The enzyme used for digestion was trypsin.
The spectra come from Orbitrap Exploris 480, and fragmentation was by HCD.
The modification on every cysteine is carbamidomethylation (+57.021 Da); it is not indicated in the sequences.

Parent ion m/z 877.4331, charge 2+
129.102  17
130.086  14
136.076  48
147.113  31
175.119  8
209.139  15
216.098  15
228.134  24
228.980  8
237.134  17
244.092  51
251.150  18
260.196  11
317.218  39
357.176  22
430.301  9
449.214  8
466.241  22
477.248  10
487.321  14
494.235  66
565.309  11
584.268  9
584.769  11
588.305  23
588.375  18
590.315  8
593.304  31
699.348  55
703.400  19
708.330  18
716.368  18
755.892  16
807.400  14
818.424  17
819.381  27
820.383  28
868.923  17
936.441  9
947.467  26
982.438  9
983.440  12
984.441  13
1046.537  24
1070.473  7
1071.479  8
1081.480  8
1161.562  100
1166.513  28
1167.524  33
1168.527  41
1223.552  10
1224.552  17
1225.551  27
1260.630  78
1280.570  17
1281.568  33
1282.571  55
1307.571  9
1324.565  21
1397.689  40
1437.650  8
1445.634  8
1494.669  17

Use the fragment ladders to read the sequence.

Neutral mass 1752.852 Da (precursor m/z 877.4331, 2+).

y ions: C-terminus first, starting mass water plus a proton (19.018):
y1 147.113: +128.095 = K
y2 260.196: +113.083 = L/I
y3 317.218: +57.022 = G
y4 430.301: +113.083 = L/I
y5 487.321: +57.020 = G
y6 588.375: +101.054 = T
y7 703.400: +115.025 = D
y8 818.424: +115.024 = D
y9 947.467: +129.043 = E
y10 1046.537: +99.070 = V
y11 1161.562: +115.025 = D
y12 1260.630: +99.068 = V
y13 1397.689: +137.059 = H
Remaining mass between the last y ion and MH+: 356.17 = a gap, left open

b ladder from the N-terminus, baseline proton = 1.007:
b2 244.092: +243.085 = maybe D + Q, or E + N, or G + W; order not shown
b3 357.176: +113.084 = L/I
b4 494.235: +137.059 = H
b5 593.304: +99.069 = V
b6 708.330: +115.026 = D
b7 807.400: +99.070 = V
b8 936.441: +129.041 = E
b? 1324.565: +388.124 = a gap, left open
b? 1437.650: +113.085 = L/I
b? 1494.669: +57.019 = G
Last b ion to whole peptide (MH+, less water): 241.18 = maybe K + L/I; order not shown

That gives <243.085>LHVDVEDDTGLGLK; these steps do not settle the rest. Leu and Ile weigh the same, so both are written L.

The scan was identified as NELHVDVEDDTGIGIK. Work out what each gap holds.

Gap 243.085 -> NE (243.086)
The peptide's calculated mass is 1752.853 Da.

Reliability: 99%
Peak annotations:
- 129.102: y1-H2O
- 130.086: y1-NH3
- 147.113: y1
- 209.139: int HV-CO
- 216.098: a2
- 228.134: int GIG
- 237.134: int HV
- 244.092: b2
- 251.150: int LH
- 260.196: y2
- 317.218: y3
- 357.176: b3
- 430.301: y4
- 466.241: a4
- 487.321: y5
- 494.235: b4
- 565.309: a5
- 588.375: y6
- 593.304: b5
- 699.348: y13++
- 703.400: y7
- 708.330: b6
- 755.892: y14++
- 807.400: b7
- 818.424: y8
- 868.923: prec-NH3++
- 936.441: b8
- 947.467: y9
- 1046.537: y10
- 1161.562: y11
- 1260.630: y12
- 1324.565: b12
- 1397.689: y13
- 1437.650: b13
- 1494.669: b14